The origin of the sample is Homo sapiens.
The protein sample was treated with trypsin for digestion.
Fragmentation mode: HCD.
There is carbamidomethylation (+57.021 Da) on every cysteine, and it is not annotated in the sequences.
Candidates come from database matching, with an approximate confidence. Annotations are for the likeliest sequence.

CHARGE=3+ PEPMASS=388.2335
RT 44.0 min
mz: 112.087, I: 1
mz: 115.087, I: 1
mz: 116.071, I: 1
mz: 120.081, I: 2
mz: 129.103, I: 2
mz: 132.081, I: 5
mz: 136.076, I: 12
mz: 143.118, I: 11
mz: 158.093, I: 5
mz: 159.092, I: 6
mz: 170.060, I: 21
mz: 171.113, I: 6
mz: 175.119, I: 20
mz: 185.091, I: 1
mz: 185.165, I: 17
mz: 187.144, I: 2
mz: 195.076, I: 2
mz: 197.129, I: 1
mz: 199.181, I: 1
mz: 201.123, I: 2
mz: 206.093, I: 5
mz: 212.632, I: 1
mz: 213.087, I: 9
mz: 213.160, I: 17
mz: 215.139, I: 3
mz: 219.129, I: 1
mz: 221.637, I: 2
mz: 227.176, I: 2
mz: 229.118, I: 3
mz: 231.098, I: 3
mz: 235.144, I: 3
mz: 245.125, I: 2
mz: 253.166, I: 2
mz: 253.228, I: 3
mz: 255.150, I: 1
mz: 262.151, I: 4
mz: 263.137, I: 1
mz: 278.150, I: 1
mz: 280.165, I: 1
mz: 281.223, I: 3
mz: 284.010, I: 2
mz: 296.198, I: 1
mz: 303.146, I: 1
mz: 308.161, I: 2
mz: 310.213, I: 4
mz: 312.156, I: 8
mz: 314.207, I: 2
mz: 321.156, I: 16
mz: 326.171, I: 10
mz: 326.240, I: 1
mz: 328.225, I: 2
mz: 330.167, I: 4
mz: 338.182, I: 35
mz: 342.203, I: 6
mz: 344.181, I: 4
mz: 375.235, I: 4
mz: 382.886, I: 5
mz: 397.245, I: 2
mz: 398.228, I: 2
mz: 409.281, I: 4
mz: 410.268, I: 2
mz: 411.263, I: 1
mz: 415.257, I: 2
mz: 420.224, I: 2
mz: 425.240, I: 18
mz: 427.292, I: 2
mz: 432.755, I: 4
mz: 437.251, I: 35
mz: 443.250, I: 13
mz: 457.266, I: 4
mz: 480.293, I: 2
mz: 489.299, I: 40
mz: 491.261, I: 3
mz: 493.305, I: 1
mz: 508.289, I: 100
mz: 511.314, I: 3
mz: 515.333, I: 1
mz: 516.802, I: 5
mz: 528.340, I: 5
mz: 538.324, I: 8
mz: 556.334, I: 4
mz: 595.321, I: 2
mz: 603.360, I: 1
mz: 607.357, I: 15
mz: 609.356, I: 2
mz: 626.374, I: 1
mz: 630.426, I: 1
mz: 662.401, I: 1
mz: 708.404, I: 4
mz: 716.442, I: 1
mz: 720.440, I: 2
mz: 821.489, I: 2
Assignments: 175.119: y(1), 338.182: y(2), 437.251: y(3), 219.129: y(3)²⁺, 508.289: y(4), 607.357: y(5), 720.440: y(6), 821.489: y(7), 213.160: b(2), 342.203: b(3), 443.250: b(4), 556.334: b(5), 158.093: y(1)-NH3, 321.156: y(2)-NH3, 420.224: y(3)-NH3, 491.261: y(4)-NH3, 425.240: b(4)-H2O, 538.324: b(5)-H2O, 185.165: a(2), 314.207: a(3), 415.257: a(4), 528.340: a(5), 143.118: internal VA-CO, 171.113: internal VA, 187.144: internal TL-CO, 197.129: internal TL-H2O, 201.123: internal VE-CO, 213.087: internal ET-H2O, 215.139: internal TL, 229.118: internal VE, 231.098: internal ET, 235.144: internal VY-CO, 263.137: internal VY, 312.156: internal VET-H2O, 326.171: internal ETL-H2O, 330.167: internal VET, 344.181: internal ETL, 112.087: immonium R-NH3, 136.076: immonium Y
Call: LVETLVAVYR
Confidence: high
Lower-ranked matches: none found
Molecular formula: C54H91N13O15
Monoisotopic mass: 1161.6758 Da
Precursor error: +2.5 ppm
Explained intensity: 70%
Bond coverage: 8 of 9
Organism: Homo sapiens